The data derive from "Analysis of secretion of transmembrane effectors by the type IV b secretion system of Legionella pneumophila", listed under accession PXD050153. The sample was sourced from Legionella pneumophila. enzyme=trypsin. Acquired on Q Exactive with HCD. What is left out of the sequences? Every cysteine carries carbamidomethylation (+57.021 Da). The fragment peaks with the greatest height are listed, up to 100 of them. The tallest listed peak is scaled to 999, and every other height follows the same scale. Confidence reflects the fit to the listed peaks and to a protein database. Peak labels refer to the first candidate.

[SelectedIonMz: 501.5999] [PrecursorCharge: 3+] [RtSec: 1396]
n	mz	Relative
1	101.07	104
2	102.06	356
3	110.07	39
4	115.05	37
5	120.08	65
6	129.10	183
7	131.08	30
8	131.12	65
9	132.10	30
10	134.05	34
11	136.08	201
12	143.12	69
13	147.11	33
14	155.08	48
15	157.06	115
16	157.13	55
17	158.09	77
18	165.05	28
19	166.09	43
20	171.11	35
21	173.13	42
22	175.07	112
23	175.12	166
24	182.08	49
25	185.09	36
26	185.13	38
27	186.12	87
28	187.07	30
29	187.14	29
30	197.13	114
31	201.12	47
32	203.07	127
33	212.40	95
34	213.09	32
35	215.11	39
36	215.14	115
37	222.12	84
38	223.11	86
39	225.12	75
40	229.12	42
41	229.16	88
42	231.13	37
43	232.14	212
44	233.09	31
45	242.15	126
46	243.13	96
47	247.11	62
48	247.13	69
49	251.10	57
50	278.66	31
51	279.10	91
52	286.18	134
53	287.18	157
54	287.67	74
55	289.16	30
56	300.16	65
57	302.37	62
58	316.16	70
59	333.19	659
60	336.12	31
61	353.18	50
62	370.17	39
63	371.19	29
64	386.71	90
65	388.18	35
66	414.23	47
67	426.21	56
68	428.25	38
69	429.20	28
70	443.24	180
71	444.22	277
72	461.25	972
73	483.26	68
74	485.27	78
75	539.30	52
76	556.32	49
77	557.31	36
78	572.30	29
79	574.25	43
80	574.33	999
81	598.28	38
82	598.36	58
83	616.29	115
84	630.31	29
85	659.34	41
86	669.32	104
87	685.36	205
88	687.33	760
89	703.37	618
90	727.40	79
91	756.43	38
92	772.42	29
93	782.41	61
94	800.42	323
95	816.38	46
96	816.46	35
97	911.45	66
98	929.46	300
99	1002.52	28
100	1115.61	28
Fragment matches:
- 101.07: imm(Q)
- 102.06: imm(E)
- 157.13: AL-CO internal
- 158.09: y1-NH3
- 175.07: a2
- 175.12: y1
- 185.13: AL internal
- 186.12: GK internal
- 187.07: DA internal
- 201.12: LD-CO internal
- 203.07: b2
- 215.11: y2-NH3
- 215.14: LE-CO internal
- 222.12: y4-H2O++
- 225.12: LE-H2O internal
- 229.12: LD internal
- 231.13: y4++
- 232.14: y2
- 242.15: LQ internal
- 243.13: LE internal
- 278.66: y5-H2O++
- 287.67: y5++
- 300.16: LDA internal
- 316.16: y3-NH3
- 333.19: y3
- 353.18: ELQ-H2O internal
- 370.17: b4-H2O
- 371.19: ELQ internal
- 388.18: b4
- 414.23: DGKL internal
- 428.25: KLDA internal
- 429.20: DALE internal
- 443.24: y4-H2O
- 444.22: y4-NH3
- 461.25: y4
- 483.26: b5-H2O
- 556.32: y5-H2O
- 557.31: y5-NH3
- 574.33: y5
- 598.28: b6-H2O
- 616.29: b6
- 659.34: a7
- 669.32: b7-H2O
- 685.36: y6-H2O
- 687.33: b7
- 703.37: y6
- 772.42: a8
- 782.41: b8-H2O
- 800.42: b8
- 816.46: y7
- 911.45: b9-H2O
- 929.46: b9
- 1002.52: y9
- 1115.61: y10
Peptide call: SDGKLDALELQTGR, very high, 99%
Elemental formula: C62H107N19O24
Precursor error: +2.8 ppm
Share of listed intensity explained: 74%
Bonds covered: 11 of 13
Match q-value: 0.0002
Protein match: Outer membrane protein assembly factor BamB (bamB, Q5X521)
Neutral mass: 1501.778 Da
Order not fixed by the main ion series: S1-D2, G3-K4